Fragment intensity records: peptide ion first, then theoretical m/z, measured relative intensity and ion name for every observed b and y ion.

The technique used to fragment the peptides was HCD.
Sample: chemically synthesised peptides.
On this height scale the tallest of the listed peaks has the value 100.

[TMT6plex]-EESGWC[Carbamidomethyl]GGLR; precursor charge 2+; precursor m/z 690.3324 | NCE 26
175.119	95	y1
345.224	9	y3
359.213	66	b1
402.246	20	y4
488.255	86	b2
562.277	12	y5
575.287	28	b3
632.309	27	b4
805.377	33	y7
818.388	54	b5
892.409	100	y8
978.419	52	b6
1021.452	79	y9
1035.440	30	b7
1092.462	81	b8
1205.546	64	b9

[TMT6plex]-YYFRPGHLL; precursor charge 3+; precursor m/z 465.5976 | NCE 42
132.102	15	y1
245.186	12	y2
382.245	2	y3
393.234	67	b1
420.248	3	y7^2
430.237	63	b4^2
478.763	11	b5^2
507.274	100	b6^2
536.319	4	y5
556.297	81	b2
575.803	31	b7^2
703.365	36	b3
1002.552	3	y8
1013.541	18	b6

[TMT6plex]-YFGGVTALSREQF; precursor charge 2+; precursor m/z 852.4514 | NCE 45
166.086	19	y1
294.145	4	y2
393.234	100	b1
540.302	26	b2
579.289	8	y4
597.323	27	b3
654.345	81	b4
656.338	3	y12^2
666.321	6	y5
753.413	43	b5
779.405	4	y6
850.442	8	y7
854.461	34	b6
925.498	16	b7
951.489	4	y8
1038.582	3	b8
1107.579	3	y10
1125.614	3	b9
1164.601	7	y11
1311.669	6	y12

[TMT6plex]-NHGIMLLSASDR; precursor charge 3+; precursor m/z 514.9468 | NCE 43
175.119	34	y1
241.140	66	b2^2
269.650	100	b3^2
290.146	2	y2
326.192	36	b4^2
344.213	28	b1
377.178	5	y3
391.713	6	b5^2
448.215	9	y4
481.272	12	b2
535.247	33	y5
538.294	63	b3
648.331	23	y6
651.378	17	b4
761.415	11	y7
782.418	6	b5
892.456	8	y8

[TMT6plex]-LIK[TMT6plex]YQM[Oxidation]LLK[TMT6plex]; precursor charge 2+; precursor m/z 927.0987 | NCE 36
343.254	55	b1
376.276	100	y1
456.338	38	b2
488.833	3	b4^2
489.360	37	y2
552.863	11	b5^2
602.444	21	y3
626.380	7	b6^2
682.922	6	b7^2
699.433	5	y7^2
739.464	5	b8^2
749.479	6	y4
755.975	8	y8^2
813.596	62	b3
877.538	6	y5
1040.601	10	y6
1104.718	42	b5
1251.754	6	b6
1364.838	8	b7
1397.859	6	y7
1477.922	9	b8
1510.943	3	y8

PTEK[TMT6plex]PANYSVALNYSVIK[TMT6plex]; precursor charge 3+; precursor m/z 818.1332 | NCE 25
376.276	100	y1
489.360	100	y2
675.460	100	y4
694.375	50	b11^2
838.524	50	y5
952.567	50	y6

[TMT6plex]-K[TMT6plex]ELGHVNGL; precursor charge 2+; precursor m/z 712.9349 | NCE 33
303.166	1	y3
402.235	1	y4
443.792	6	b4^2
512.321	100	b5^2
539.294	4	y5
561.855	69	b6^2
587.428	4	b1
596.315	3	y6
618.877	54	b7^2
647.388	24	b8^2
709.399	3	y7
716.471	7	b2
829.555	5	b3
838.442	1	y8
886.576	7	b4
1023.635	5	b5
1122.703	1	b6